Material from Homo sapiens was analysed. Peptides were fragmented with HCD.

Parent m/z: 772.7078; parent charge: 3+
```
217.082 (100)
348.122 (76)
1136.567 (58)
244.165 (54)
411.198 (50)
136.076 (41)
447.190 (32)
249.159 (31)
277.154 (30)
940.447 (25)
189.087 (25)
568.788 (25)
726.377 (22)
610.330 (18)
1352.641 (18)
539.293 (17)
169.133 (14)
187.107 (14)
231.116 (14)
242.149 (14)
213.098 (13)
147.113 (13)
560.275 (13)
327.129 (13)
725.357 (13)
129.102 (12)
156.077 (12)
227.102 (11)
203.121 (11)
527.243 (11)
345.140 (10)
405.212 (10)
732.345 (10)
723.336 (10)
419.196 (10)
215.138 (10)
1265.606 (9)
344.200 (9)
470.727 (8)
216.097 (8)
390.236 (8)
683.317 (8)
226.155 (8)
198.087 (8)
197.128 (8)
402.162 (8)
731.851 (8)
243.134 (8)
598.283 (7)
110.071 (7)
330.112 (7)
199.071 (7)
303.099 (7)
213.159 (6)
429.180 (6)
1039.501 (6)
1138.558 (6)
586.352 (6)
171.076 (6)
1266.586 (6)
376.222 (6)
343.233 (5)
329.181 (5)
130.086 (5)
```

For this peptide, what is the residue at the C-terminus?
The residue is histidine (H).

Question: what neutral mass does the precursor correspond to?
Computed: 2315.102 Da. Method: (m/z − 1.00728) × 3.

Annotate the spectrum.
156.077 y1, 213.098 y2, 411.198 y4, 539.293 y5, 610.330 y6, 725.357 y7, 940.447 y9, 470.727 y9^2+, 1136.567 y11, 568.788 y11^2+, 1265.606 y12, 1352.641 y13, 217.082 b2, 348.122 b3, 447.190 b4, 560.275 b5, 723.336 b6, 731.851 y14-H2O^2+, 732.345 y14-NH3^2+, 199.071 b2-H2O, 330.112 b3-H2O, 429.180 b4-H2O, 189.087 a2, 419.196 a4, 169.133 int PV-CO, 187.107 int VS, 197.128 int PV, 198.087 int QS-H2O, 203.121 int MV-CO, 213.159 int VL, 216.097 int QS, 226.155 int KP, 227.102 int EP, 231.116 int MV, 242.149 int IQ, 249.159 int LY-CO, 277.154 int LY, 327.129 int QSE-H2O, 329.181 int IQS, 344.200 int MVL, 345.140 int QSE, 376.222 int VLY, 390.236 int LYI, 402.162 int SQDA, 405.212 int YIQ, 527.243 int PVSQD, 598.283 int PVSQDA, 110.071 imm H, 136.076 imm Y

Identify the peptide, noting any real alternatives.
1) SEMVLYIQSEPVSQDAKPTGH (99%)